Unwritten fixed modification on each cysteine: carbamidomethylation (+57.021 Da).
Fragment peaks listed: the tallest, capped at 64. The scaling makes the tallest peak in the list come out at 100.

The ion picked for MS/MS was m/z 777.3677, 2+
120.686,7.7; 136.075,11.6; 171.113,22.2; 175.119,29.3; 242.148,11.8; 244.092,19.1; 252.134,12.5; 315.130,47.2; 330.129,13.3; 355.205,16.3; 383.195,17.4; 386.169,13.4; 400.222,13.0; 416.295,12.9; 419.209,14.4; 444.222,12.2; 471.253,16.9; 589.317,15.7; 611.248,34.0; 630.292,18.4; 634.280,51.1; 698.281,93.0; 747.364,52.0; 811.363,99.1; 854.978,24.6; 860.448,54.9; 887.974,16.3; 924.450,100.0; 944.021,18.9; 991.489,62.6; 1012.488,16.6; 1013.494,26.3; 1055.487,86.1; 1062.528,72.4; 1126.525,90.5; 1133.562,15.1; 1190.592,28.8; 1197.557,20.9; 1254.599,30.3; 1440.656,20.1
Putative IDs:
1) IGEGAAMLLSSSM[Oxidation]DR | very strong
Elemental formula: C62H108N18O24S2 | Matched intensity: 78% | Bond coverage: 11 of 14 | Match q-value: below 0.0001 | Protein match: Pre-mRNA-processing factor 19 (TGME49_320210, A0A125YIX7) | Residues: 488-502 | Order not fixed by the main ion series: S11-D14
Labelled peaks: 171.11 b2+ | 175.12 y1+ | 244.09 int GEG | 315.13 int GEGA | 611.25 y5+ | 630.29 b7+ | 634.28 y6-CH4SO+ | 698.28 y6+ | 747.36 y7-CH4SO+ | 811.36 y7+ | 860.45 y8-CH4SO+ | 924.45 y8+ | 991.49 y9-CH4SO+ | 1055.49 y9+ | 1062.53 y10-CH4SO+ | 1126.53 y10+ | 1133.56 y11-CH4SO+ | 1190.59 y12-CH4SO+ | 1197.56 y11+ | 1254.60 y12+ | 1440.66 y14+

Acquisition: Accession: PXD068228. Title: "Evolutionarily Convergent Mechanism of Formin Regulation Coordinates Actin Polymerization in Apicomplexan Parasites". The sample is from Toxoplasma gondii ME49. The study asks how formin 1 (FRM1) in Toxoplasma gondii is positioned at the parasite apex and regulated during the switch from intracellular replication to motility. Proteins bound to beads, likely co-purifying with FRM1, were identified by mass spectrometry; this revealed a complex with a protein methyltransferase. Recorded for this sample: strain: ME49; extract: in-gel tryptic digest. Proteins were proteolysed with trypsin. Tandem mass spectra were obtained on Orbitrap Eclipse.